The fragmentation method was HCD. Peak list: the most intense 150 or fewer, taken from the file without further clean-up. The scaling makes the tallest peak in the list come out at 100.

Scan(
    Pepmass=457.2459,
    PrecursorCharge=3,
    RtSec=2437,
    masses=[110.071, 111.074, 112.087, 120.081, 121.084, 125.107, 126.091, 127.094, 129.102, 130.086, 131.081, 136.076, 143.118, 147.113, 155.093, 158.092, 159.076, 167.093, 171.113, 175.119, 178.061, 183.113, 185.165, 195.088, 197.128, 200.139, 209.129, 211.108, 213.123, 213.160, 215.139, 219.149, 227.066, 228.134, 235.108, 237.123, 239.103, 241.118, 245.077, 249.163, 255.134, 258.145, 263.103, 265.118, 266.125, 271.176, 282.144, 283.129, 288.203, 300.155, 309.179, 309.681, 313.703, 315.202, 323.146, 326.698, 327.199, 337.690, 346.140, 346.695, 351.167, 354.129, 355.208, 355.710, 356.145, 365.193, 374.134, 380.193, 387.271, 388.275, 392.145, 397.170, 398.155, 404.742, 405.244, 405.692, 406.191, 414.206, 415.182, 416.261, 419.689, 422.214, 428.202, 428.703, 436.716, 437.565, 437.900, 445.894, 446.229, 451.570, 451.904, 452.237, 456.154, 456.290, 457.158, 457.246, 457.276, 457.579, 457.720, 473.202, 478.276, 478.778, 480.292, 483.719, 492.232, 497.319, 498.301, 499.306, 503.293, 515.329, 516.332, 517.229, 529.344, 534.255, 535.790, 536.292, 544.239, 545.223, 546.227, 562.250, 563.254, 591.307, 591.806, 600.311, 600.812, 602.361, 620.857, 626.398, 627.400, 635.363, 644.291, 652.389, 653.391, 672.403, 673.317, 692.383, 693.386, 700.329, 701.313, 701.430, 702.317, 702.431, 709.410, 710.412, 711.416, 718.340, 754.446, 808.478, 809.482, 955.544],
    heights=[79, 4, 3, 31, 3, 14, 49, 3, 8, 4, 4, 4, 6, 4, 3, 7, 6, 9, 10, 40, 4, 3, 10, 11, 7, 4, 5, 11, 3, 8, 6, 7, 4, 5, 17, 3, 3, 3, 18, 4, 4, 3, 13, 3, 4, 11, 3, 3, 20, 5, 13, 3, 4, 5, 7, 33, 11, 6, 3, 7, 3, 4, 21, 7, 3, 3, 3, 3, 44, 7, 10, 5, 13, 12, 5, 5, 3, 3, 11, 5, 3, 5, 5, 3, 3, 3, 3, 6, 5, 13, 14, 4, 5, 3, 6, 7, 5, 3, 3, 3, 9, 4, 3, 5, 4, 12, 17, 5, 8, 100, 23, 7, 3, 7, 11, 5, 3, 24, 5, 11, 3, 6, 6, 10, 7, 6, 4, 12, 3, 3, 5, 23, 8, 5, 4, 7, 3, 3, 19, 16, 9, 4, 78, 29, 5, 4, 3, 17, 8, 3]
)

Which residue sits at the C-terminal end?
R, that is, arginine.

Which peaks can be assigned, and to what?
immonium H 110.07
immonium H iso1 111.07
immonium R-NH3 112.09
immonium F 120.08
immonium F iso1 121.08
a1 143.12
y1-NH3 158.09
int GH-CO 167.09
b1 171.11
y1 175.12
int VL-CO 185.17
int GH 195.09
int QV-CO 200.14
int VL 213.16
int ED-H2O 227.07
int QV 228.13
int DF-CO 235.11
int ED 245.08
int DF 263.10
int HQ 266.13
y2-NH3 271.18
b2-H2O 282.14
b2-NH3 283.13
y2 288.20
b2 300.16
int GHQ 323.15
y5²⁺ 326.70
y5²⁺ iso1 327.20
y6-NH3²⁺ 346.70
y6²⁺ 355.21
y6²⁺ iso1 355.71
int HQV 365.19
int EDF-H2O 374.13
y3 387.27
y3 iso1 388.28
int EDF 392.15
b3-H2O 397.17
b3-NH3 398.16
y7²⁺ 404.74
y7²⁺ iso1 405.24
b3 415.18
b7-NH3²⁺ 419.69
int VGHQ 422.21
b7²⁺ 428.20
b7²⁺ iso1 428.70
parent-NH3³⁺ 451.57
parent-NH3³⁺ iso1 451.90
parent-NH3³⁺ iso2 452.24
parent³⁺ 457.25
parent³⁺ iso1 457.58
y8²⁺ 478.28
y8²⁺ iso1 478.78
b8-NH3²⁺ 483.72
b8²⁺ 492.23
y4-H2O 497.32
y4-NH3 498.30
y4-NH3 iso1 499.31
y4 515.33
y4 iso1 516.33
a4 534.26
y9²⁺ 535.79
y9²⁺ iso1 536.29
b4-H2O 544.24
b4-NH3 545.22
b4-NH3 iso1 546.23
b4 562.25
b4 iso1 563.25
y10-H2O²⁺ 591.31
y10-H2O²⁺ iso1 591.81
y10²⁺ 600.31
y10²⁺ iso1 600.81
y5-NH3 635.36
b5-NH3 644.29
y5 652.39
y5 iso1 653.39
y6-NH3 692.38
y6-NH3 iso1 693.39
b6-H2O 700.33
b6-NH3 701.31
b6-NH3 iso1 702.32
y6 709.41
y6 iso1 710.41
y6 iso2 711.42
b6 718.34
y7 808.48
y7 iso1 809.48
y8 955.54

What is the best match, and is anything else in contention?
- (+42.01)-KEDFVGHQVLR [99%]

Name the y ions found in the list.
y1, y2, y3, y4, y5, y6, y7, y8, y9 and y10.

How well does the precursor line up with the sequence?
A theoretical m/z of 457.2456 puts the error at +0.6 ppm.

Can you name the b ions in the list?
b1, b2, b3, b4, b6, b7 and b8.

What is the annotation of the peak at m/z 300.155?
At m/z 300.155: b2, corresponding to the first 2 residues (KE), charge 1+.